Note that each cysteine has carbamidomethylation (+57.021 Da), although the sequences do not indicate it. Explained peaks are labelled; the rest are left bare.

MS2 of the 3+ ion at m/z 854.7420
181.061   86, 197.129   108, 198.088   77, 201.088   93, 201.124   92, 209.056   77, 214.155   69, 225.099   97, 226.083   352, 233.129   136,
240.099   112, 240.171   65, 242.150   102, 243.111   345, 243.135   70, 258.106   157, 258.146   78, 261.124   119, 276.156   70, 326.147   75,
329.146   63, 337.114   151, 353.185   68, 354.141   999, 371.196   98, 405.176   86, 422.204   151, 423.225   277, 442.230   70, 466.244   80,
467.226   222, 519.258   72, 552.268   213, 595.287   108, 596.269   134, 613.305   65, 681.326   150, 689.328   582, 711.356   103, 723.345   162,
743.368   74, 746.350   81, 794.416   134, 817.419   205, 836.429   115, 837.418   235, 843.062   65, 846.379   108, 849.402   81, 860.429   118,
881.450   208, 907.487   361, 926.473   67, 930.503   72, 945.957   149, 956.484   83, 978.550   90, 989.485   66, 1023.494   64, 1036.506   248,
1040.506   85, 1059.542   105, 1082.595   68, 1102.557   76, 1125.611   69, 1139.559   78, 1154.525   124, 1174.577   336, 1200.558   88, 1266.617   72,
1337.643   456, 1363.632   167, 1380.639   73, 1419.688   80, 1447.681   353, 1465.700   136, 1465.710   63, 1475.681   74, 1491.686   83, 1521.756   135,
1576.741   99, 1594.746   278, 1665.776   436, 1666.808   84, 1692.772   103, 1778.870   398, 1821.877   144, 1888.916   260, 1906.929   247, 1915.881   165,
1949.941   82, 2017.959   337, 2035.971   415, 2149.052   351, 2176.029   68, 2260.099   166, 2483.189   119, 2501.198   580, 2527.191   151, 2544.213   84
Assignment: unidentified
Observed mass: 2561.204 Da

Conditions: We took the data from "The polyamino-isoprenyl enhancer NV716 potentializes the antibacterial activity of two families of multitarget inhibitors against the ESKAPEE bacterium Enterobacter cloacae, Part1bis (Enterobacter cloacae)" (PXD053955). Species: Enterobacter cloacae. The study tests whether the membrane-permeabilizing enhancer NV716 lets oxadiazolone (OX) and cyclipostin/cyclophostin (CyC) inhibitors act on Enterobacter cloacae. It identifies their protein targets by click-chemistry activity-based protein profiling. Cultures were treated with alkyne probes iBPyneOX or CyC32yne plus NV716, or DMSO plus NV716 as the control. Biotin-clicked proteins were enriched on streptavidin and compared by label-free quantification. Conditions of this sample: strain: ATCC 23355; material: cell lysate; extract: streptavidin enrichment of click-labelled proteins. Proteolysis: trypsin. The measurements were made on Q Exactive Plus. These are deconvoluted peaks, so an ion of higher charge, the precursor included, can appear at its 1+ m/z.